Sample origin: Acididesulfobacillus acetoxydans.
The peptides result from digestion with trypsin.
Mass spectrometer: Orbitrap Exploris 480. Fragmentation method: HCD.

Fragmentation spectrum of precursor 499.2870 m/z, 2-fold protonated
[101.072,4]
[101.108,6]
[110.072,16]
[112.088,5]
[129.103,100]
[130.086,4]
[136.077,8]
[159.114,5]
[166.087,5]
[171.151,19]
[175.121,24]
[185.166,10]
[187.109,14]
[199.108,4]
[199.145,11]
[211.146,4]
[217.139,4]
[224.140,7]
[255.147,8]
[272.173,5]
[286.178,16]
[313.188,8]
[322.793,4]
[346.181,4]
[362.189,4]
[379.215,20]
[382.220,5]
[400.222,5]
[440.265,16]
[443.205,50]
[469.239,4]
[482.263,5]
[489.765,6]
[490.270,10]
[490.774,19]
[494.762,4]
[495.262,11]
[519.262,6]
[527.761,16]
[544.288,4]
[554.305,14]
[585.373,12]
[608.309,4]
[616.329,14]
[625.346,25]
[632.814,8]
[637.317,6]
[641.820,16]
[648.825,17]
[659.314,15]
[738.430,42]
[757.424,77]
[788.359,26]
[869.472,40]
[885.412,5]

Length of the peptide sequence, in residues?
Peptide length = 9 residues.

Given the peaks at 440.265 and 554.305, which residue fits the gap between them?
That is a gap of 114.040, so it matches asparagine (N) (residue mass 114.043).

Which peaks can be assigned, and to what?
101.108 a1; 112.088 Imm-R-NH3; 175.121 y1; 255.147 y2-NH3; 272.173 y2; 440.265 y4; 490.774 precursor-NH3^2+; 554.305 y5; 625.346 y6; 738.430 y7; 869.472 y8

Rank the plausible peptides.
1. KMLANPAPR (high, 99%)

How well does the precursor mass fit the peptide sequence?
The error is +5.6 ppm, given a calculated m/z of 499.2842.

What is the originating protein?
Dihydropteroate synthase, DHPS (DEACI_1300, A0A8S0XC08), residues 186 to 194.

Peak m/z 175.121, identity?
The ion at m/z 175.121 is y1, corresponding to the last residue (R), charge 1+.